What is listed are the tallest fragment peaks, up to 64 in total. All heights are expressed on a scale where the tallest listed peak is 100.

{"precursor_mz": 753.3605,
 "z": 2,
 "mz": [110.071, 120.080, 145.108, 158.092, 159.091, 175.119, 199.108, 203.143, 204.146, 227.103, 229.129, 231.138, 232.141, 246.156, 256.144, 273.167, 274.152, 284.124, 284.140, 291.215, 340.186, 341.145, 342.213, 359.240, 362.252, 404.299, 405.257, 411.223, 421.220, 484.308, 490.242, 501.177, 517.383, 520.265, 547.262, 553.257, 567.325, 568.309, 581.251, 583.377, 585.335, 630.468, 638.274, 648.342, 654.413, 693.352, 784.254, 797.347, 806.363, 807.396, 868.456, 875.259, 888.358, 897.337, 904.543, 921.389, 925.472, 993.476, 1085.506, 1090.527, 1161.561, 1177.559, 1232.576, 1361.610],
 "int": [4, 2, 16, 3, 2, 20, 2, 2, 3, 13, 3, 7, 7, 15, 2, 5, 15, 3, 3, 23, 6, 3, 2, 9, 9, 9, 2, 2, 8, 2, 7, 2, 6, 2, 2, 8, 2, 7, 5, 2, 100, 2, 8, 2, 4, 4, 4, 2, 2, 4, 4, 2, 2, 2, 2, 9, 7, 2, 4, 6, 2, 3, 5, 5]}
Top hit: [iTRAQ4plex]-EFC[Carbamidomethyl]GPADPEIAR [very high]
PTMs: an iTRAQ 4-plex tag on the N-terminus and carbamidomethylation on C3
Share of listed intensity explained: 66%
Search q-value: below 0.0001
Protein's organism: Mus musculus
Fragment ions: {"imm(F)": 120.080, "intact tag": 145.108, "y1-NH3": 158.092, "y1": 175.119, "int PE-CO": 199.108, "int PE": 227.103, "y2-NH3": 229.129, "y2": 246.156, "b1": 274.152, "int PAD": 284.124, "int PEI": 340.186, "int GPAD": 341.145, "y3-NH3": 342.213, "y3": 359.240, "int PEIA": 411.223, "b2": 421.220, "a3": 553.257, "y5-H2O": 567.325, "y5-NH3": 568.309, "b3": 581.251, "y5": 585.335, "b4": 638.274, "b6": 806.363, "y8": 868.456, "b7": 921.389, "y9": 925.472, "y10": 1085.506, "y11": 1232.576}

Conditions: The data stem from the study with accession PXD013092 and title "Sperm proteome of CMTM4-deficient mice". The sample comes from Mus musculus. Conditions of this sample: material: sperm; itraq mix: Cmtm4 knockout and wild type. Digested with trypsin. Spectra from Q Exactive.